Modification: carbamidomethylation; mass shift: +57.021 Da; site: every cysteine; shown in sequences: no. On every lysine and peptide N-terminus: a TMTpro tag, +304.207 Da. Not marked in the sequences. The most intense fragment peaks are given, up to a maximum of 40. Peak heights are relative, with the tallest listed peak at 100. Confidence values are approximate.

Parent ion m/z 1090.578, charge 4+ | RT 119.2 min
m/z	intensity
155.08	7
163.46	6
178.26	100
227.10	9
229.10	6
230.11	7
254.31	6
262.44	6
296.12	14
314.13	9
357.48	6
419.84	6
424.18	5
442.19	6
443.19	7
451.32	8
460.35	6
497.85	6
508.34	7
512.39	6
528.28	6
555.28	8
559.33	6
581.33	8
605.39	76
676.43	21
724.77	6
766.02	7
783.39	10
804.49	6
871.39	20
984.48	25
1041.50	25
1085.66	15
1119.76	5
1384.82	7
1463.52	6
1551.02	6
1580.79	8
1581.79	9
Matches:
1. FCSGDLGPESILPDTQLLDPMLAEAPTTPLAQAPGK (90%)
PTMs: only the fixed ones
Matched intensity: 59%
Backbone bonds with an ion: 11 of 35
Source protein: Long-chain fatty acid transport protein 1 (Slc27a1, Q60714)
Position in protein: 203-238
Organism: Mus musculus
Measured neutral mass: 4358.283 Da
Order taken from the database: F1-D5, P8-L12, P13-A25, P26-T28, P29-A31
Fragment ions:
  451.32 y1
  508.34 y2
  605.39 y3
  676.43 y4
  804.49 y5
  1085.66 y8
  1384.82 y11
  871.39 b5
  984.48 b6
  1041.50 b7
  1580.79 b12
  155.08 internal GP
  227.10 internal PE
  229.10 internal PM
  230.11 internal TQ
  296.12 internal PES-H2O
  314.13 internal PES
  442.19 internal PDTQ
  555.28 internal PDTQL
  581.33 internal PTTPLA
  1581.79 b12+i

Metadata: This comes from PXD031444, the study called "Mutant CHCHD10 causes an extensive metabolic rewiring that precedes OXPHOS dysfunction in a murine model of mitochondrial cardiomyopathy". Biological source: Mus musculus. Sample details: material: heart. The digestion used trypsin. Tandem mass spectra were obtained on Orbitrap Fusion Lumos by means of HCD fragmentation.